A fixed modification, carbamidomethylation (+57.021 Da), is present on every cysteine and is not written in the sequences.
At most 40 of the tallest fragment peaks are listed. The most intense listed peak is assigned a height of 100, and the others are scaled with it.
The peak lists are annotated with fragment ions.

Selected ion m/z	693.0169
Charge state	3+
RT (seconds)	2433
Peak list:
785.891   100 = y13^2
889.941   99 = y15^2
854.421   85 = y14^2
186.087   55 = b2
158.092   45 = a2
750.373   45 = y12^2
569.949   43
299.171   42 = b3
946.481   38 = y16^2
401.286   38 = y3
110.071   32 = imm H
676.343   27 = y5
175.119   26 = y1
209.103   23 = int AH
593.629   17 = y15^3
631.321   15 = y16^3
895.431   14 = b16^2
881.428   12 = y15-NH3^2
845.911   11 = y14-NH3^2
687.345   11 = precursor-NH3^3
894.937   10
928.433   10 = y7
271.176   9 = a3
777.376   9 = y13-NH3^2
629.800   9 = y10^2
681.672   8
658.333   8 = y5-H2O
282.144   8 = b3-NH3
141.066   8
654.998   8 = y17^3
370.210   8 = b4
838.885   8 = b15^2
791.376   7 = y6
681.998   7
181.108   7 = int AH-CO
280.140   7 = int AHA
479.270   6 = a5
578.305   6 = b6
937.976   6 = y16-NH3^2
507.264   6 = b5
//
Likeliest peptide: NALAHALQSSRHDCDLLR
Confidence in the match: confident, 99%
Formula: C85H141N31O28S; Monoisotopic mass: 2076.0283 Da; Intensity explained: 92%; Observed mass: 2076.029 Da; Stretches of unproven order: L7-Q8, S9-R11, C14-D15

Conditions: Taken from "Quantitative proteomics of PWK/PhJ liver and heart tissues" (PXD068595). The sample was sourced from Mus musculus. The sample: strain: PWK/PhJ; material: heart. Enzyme: trypsin. Fragmentation by HCD; spectra measured on Orbitrap Exploris 480.